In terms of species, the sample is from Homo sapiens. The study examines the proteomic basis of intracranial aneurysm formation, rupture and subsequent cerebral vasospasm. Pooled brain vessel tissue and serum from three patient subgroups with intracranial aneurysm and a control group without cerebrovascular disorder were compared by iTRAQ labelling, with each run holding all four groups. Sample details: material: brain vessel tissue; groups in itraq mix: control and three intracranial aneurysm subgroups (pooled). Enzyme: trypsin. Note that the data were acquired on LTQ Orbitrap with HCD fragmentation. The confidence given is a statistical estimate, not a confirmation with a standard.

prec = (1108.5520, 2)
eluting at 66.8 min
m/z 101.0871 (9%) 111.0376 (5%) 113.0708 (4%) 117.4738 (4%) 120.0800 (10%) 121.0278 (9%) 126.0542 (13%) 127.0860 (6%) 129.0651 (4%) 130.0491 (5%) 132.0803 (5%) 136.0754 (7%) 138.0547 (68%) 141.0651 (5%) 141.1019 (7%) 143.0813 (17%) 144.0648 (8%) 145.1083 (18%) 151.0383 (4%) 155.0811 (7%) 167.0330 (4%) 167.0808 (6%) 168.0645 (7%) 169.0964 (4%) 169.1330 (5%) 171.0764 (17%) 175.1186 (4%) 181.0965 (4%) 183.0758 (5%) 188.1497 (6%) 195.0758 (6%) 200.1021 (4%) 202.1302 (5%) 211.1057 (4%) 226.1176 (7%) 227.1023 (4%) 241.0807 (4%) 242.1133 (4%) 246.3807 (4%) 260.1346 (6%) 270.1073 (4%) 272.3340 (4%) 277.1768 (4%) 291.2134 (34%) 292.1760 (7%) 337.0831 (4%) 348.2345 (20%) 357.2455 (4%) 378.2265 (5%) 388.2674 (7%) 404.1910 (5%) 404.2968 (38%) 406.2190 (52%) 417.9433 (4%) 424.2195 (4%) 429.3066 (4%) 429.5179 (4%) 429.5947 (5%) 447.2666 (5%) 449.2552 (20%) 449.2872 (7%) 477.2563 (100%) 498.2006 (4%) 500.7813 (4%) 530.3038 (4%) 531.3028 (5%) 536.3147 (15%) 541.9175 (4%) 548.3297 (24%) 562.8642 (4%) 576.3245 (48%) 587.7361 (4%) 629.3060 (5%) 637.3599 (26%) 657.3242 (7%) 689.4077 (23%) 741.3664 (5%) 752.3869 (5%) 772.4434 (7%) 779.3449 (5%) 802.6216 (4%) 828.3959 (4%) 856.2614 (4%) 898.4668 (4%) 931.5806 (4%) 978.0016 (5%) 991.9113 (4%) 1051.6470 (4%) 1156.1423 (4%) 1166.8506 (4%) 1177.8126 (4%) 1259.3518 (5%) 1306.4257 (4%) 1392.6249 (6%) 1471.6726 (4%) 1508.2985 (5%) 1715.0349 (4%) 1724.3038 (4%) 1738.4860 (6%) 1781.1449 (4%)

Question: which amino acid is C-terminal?
It is lysine (K).

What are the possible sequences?
(itraq4)-FNAVLTNPQGDYDTSTGK(itraq4)
Certainty: 99%

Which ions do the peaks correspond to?
291.2134,y1 +K(itraq4)
348.2345,y2 +G
449.2872,y3 +T
536.3147,y4 +S
637.3599,y5 +T
752.3869,y6 +D
292.1760,b1 +(itraq4)-F
406.2190,b2 +N
477.2563,b3 +A
576.3245,b4 +V
689.4077,b5 +L
772.4434,b6-H2O
378.2265,a2
548.3297,a4
226.1176,int PQ
120.0800,imm. F
136.0754,imm. Y
145.1083,cleaved tag

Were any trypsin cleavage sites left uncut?
No.

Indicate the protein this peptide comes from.
Complement C1q subcomponent subunit C (C1QC, P02747), residues 140 to 157.

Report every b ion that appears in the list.
b1, b2, b3, b4 and b5.

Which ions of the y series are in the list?
y1, y2, y3, y4, y5 and y6.